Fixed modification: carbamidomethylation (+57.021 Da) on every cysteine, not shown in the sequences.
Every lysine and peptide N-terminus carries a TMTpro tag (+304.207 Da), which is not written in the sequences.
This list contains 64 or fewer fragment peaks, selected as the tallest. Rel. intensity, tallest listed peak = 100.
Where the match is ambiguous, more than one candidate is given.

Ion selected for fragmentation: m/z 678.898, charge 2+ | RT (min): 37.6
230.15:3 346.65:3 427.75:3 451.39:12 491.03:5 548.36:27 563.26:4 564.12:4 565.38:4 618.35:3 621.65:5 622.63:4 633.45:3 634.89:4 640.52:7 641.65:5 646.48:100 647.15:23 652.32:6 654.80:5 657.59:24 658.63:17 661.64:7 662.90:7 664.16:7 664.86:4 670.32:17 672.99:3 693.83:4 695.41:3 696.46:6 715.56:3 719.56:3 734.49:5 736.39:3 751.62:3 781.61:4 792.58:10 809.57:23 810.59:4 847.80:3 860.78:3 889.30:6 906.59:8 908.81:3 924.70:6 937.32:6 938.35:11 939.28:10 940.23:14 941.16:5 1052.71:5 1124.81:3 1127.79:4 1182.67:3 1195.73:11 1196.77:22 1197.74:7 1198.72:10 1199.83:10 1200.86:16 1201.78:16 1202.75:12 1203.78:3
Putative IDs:
1) GADLMNK	highly likely
Modified residues: only the fixed ones
Molecular formula: C46[13C]14H103N11[15N]4O17S
Share of listed intensity explained: 16%
Cleavages seen: 5 of 6
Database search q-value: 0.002
Source protein: TBC1 domain family member 5 (TBC1D5, Q92609)
Species: Homo sapiens
Neutral mass: 1355.781 Da
Residues the ladder does not order: G1-A2
Explained peaks: {"y1": 451.39, "b3": 548.36, "y2": 565.38, "a4": 633.45, "y3": 696.46, "b5 or y4-17": 792.58, "y4": 809.57, "y4 13C": 810.59, "y5": 924.70}

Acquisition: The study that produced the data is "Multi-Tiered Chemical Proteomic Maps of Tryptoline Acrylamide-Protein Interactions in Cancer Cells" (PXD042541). The sample was prepared from Homo sapiens. Sample details: strain: Ramos; material: cells. The proteins had been digested by trypsin. Which fragmentation method? CID. MS2 resolution: low (0.5 m/z tolerance).